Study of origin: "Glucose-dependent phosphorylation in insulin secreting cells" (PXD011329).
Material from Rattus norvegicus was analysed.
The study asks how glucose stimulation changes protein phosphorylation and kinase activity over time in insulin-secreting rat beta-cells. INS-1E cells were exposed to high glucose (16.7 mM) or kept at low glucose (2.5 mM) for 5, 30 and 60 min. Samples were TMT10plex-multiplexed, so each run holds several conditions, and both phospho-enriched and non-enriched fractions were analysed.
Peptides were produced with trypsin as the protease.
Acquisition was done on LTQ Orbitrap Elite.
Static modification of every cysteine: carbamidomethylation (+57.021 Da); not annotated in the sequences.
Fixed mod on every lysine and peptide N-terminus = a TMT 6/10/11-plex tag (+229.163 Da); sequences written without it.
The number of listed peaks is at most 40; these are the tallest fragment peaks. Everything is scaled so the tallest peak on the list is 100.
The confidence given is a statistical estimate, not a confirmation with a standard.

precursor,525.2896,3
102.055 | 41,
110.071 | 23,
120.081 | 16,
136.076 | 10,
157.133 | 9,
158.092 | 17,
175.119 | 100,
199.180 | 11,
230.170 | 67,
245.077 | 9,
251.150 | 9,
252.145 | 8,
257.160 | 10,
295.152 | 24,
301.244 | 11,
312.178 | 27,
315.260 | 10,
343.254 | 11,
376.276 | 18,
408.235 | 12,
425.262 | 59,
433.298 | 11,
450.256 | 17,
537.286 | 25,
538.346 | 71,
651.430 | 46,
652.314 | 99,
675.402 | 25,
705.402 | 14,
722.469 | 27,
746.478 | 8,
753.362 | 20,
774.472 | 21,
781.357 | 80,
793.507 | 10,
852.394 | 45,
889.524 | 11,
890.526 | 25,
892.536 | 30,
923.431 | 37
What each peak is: 175.119 y1 +R, 312.178 y2 +H, 425.262 y3 +L, 538.346 y4 +I, 651.430 y5 +L, 722.469 y6 +A, 793.507 y7 +A, 450.256 b2 +GY, 537.286 b3 +S, 652.314 b4 +D, 781.357 b5 +E, 852.394 b6 +A, 923.431 b7 +A, 158.092 y1-17, 295.152 y2-17, 408.235 y3-17, 753.362 a5, 245.077 int(DE), 251.150 int(LH), 102.055 Imm-E, 110.071 Imm-H, 136.076 Imm-Y, 230.170 tag ion
Rank 1: GYSDEAALILHR (confident)
Chemical formula: C67[13C]4H113N18[15N]O21 | Theoretical neutral mass: 1572.8463 Da | Precursor mass error: +0.4 ppm | Bonds covered: 10 of 11 | Precursor neutral mass: 1572.847 Da | Residues whose order the peaks leave open: G1-Y2